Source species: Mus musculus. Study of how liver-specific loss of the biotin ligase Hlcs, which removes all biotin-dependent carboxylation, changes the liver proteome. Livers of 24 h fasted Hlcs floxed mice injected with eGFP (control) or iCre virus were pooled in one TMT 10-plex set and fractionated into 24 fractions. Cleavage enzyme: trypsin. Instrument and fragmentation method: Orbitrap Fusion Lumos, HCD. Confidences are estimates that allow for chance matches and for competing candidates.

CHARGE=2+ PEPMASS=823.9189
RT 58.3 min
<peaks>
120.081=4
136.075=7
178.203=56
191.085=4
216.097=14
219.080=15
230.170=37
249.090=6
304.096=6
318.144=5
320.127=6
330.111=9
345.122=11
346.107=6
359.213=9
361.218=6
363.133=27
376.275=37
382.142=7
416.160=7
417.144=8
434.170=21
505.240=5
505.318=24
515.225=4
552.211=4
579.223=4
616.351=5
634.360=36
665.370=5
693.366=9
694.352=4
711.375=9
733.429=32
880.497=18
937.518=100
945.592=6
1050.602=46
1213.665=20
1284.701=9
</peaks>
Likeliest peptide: NTM[Oxidation]AYIGFVEEK[TMT6plex]
ID confidence: 99%
PTMs: oxidation on M3 and a TMT 6/10/11-plex tag on K12; Molecular formula: C71[13C]4H116N15[15N]O23S; Precursor error: +0.5 ppm; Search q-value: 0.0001; Protein: PDZ and LIM domain protein 5 (Pdlim5, Q8CI51); Location: 446-457; Order taken from the database: N1-T2
Peak annotations: 120.08 F immonium, 136.08 Y immonium, 191.09 int M[Oxidation]A-CO, 216.10 b2, 219.08 int M[Oxidation]A, 230.17 whole tag, 249.09 int TM[Oxidation], 320.13 int TM[Oxidation]A, 345.12 b3-H2O, 346.11 b3-NH3, 363.13 b3, 376.28 y1, 382.14 int M[Oxidation]AY, 416.16 b4-H2O, 417.14 b4-NH3, 434.17 b4, 505.32 y2, 579.22 b5-H2O, 616.35 y3-H2O, 634.36 y3, 733.43 y4, 880.50 y5, 937.52 y6, 1050.60 y7, 1213.67 y8, 1284.70 y9